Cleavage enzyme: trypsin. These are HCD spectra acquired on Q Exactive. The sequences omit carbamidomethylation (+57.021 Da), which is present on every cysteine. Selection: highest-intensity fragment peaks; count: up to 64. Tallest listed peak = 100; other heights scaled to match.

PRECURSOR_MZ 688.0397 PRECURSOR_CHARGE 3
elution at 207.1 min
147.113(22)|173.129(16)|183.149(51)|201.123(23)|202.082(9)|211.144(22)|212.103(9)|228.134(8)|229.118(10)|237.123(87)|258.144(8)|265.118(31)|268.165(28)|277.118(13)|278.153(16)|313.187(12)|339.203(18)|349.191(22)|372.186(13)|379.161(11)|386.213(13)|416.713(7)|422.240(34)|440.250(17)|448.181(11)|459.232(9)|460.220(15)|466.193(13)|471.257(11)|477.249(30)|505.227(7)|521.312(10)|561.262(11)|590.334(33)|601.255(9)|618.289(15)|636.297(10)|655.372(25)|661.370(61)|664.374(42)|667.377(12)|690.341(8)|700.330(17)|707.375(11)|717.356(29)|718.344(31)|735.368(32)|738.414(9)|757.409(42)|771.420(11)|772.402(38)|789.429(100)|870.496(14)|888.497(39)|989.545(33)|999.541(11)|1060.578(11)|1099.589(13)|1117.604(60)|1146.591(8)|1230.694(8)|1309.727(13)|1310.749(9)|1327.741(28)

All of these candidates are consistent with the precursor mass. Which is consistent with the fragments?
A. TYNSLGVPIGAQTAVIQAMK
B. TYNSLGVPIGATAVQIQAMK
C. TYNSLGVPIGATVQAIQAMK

TYNSLGVPIGATVQAIQAMK (C). Matches (b and y ions) = 16 for A, 17 for B and 19 for C.

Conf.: 99%
Labelled peaks:
- 147.113: y1
- 173.129: int SL-CO
- 183.149: int PI-CO
- 201.123: int SL
- 202.082: int NS
- 211.144: int PI
- 228.134: int VQ
- 237.123: a2
- 258.144: int SLG
- 265.118: b2
- 268.165: int PIG
- 278.153: y2
- 313.187: int QAI
- 339.203: int PIGA
- 349.191: y3
- 372.186: int NSLG
- 379.161: b3
- 440.250: int PIGAT
- 448.181: b4-H2O
- 460.220: y4-NH3
- 466.193: b4
- 477.249: y4
- 561.262: b5-H2O
- 590.334: y5
- 618.289: b6-H2O
- 636.297: b6
- 655.372: y13-H2O²⁺
- 661.370: y6
- 664.374: y13²⁺
- 707.375: a7
- 717.356: b7-H2O
- 718.344: b7-NH3
- 735.368: b7
- 772.402: y7-NH3
- 789.429: y7
- 888.497: y8
- 989.545: y9
- 1060.578: y10
- 1099.589: y11-H2O
- 1117.604: y11
- 1230.694: y12
- 1309.727: y13-H2O
- 1327.741: y13